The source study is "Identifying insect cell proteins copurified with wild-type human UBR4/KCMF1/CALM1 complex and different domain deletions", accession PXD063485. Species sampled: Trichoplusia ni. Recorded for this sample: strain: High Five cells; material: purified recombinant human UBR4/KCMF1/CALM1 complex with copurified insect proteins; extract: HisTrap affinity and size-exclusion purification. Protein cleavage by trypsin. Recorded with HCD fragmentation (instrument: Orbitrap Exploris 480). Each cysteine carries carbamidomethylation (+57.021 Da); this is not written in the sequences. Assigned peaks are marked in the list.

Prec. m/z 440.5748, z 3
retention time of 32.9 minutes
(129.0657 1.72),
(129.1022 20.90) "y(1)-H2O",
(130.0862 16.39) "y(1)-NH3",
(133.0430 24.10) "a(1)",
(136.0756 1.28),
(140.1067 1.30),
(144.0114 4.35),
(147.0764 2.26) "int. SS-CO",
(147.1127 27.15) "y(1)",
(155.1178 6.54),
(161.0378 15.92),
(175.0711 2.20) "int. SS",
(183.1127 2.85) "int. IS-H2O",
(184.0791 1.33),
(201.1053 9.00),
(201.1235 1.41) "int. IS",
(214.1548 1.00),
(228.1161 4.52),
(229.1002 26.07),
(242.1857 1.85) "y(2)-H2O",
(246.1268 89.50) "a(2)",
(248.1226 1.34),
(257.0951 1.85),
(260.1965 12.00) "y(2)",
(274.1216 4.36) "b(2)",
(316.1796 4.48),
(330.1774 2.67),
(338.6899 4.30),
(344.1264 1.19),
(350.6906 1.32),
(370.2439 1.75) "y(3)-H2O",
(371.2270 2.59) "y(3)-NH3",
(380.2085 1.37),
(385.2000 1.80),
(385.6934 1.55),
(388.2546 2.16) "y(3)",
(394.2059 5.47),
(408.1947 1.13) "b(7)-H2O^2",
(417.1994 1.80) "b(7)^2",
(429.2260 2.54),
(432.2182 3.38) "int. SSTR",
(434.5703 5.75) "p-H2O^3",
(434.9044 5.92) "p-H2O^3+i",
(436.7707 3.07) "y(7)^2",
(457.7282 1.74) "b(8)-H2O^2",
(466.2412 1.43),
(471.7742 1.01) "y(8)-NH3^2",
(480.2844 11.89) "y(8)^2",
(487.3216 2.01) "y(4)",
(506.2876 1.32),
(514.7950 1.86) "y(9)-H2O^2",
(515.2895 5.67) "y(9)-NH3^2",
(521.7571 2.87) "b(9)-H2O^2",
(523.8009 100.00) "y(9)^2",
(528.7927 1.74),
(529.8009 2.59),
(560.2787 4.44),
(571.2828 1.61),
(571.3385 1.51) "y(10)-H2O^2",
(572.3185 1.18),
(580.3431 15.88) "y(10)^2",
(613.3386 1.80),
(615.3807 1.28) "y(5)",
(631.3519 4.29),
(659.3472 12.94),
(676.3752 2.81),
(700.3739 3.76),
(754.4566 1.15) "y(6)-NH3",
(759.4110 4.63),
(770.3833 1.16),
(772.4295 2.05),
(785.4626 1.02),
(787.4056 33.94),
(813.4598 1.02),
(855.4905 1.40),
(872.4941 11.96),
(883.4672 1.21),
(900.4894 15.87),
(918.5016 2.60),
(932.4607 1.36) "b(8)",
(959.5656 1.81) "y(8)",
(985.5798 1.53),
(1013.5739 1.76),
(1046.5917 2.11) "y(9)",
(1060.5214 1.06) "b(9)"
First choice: CISSTRQVQIK
Reliability: 0.99
Mods: only the fixed ones; Monoisotopic mass: 1318.7027 Da; Mass error: -0.1 ppm; Backbone bonds with an ion: 9 of 10; Protein: Cleavage and polyadenylation specificity factor subunit 2 (LOC113492478, A0A7E5VBS3); Location: 519-529; Order not shown by the fragments: T5-R6